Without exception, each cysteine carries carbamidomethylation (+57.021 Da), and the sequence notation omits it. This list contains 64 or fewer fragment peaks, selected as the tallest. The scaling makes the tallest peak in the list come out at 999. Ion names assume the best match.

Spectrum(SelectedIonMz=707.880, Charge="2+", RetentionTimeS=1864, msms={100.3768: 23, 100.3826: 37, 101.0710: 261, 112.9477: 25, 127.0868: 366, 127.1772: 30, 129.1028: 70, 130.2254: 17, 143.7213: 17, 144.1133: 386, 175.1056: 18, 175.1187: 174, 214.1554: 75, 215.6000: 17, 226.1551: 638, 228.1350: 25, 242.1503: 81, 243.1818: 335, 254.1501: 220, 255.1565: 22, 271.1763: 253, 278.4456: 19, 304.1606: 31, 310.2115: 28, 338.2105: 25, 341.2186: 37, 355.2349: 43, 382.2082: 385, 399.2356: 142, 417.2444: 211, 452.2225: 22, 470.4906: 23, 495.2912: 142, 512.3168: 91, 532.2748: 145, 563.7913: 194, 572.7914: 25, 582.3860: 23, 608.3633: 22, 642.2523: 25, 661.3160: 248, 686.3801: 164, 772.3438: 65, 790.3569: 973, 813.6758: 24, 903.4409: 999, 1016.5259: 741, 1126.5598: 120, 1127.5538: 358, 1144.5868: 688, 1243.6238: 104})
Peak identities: y(1) = 175.1187, y(2) = 304.1606, y(3) = 417.2444, y(4) = 532.2748, y(5) = 661.3160, y(6) = 790.3569, y(7) = 903.4409, y(7)^2 = 452.2225, y(8) = 1016.5259, y(9) = 1144.5868, y(9)^2 = 572.7914, b(2) = 271.1763, b(3) = 399.2356, b(4) = 512.3168, y(6)-H2O = 772.3438, y(9)-H2O = 1126.5598, y(9)-NH3 = 1127.5538, y(9)-H2O^2 = 563.7913, b(2)-NH3 = 254.1501, b(3)-NH3 = 382.2082, b(4)-NH3 = 495.2912, a(1) = 144.1133, a(2) = 243.1818, int. QL-CO = 214.1554, int. VQ = 228.1350, int. QL = 242.1503, int. VQL = 341.2186, int. QLI = 355.2349, immonium Q = 101.0710
Putative IDs: {"K(+43.01)VQLIEEDLER": "90%"}
Mods: carbamylation on K1 | Cleavages seen: 9 of 10

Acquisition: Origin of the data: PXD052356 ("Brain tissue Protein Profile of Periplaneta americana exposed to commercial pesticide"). The sample originates from Periplaneta americana. Conditions of this sample: material: brain tissue; treatment: commercial pesticide (Laxman Rekha). Digestion was done with trypsin. Mass spectrometer Q Exactive, fragmentation HCD.